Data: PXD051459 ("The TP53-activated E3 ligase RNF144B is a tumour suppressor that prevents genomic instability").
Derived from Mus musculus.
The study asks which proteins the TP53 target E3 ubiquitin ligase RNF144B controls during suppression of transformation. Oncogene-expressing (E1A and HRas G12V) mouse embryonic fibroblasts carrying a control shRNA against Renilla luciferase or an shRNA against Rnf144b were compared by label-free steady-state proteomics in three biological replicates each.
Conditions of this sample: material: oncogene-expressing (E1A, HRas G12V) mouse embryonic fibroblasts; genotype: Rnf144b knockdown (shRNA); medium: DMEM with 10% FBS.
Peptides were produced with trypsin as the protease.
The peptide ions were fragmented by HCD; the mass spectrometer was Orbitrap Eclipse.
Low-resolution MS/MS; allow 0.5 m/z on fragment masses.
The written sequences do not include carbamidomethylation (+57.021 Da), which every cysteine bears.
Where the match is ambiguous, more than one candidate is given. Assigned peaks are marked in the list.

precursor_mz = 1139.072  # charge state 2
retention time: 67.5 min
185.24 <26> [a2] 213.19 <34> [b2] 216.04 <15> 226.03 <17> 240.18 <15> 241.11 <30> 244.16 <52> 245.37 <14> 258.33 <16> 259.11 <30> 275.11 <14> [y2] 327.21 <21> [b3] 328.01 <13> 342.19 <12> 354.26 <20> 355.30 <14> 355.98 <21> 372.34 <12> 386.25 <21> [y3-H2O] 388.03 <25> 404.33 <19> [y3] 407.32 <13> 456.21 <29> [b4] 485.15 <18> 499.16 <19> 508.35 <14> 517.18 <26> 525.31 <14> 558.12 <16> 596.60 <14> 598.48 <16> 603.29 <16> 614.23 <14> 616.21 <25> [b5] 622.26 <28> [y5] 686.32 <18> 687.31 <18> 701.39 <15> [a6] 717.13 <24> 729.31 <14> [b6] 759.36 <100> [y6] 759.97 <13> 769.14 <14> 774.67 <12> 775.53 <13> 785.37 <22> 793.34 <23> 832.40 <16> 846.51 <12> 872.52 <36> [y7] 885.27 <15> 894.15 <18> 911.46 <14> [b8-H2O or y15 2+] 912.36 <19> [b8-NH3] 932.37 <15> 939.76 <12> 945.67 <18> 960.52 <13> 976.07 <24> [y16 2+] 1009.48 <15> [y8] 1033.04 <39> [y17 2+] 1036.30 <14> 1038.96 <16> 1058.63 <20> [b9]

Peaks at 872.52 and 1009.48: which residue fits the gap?
The residue matching the gap of 136.96 is histidine (H), residue mass 137.06.

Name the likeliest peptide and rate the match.
  LVNECLAEELPHIHAFEQK [high]

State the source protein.
BolA-like protein 2 (Bola2, Q8BGS2), residues 55 to 73.